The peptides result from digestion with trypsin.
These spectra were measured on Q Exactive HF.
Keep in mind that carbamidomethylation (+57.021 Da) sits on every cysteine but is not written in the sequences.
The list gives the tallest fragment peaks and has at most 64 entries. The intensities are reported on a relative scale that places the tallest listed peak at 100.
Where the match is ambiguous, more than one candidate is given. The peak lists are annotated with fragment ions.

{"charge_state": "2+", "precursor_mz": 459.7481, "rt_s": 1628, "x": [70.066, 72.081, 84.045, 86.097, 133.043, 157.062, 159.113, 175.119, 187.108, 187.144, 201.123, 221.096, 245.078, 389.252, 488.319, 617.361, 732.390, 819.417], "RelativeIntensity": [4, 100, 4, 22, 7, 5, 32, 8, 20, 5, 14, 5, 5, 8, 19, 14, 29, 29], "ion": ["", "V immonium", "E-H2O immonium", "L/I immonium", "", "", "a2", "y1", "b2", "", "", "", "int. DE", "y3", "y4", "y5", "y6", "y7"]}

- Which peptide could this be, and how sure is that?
  VSDEVITR (near certain)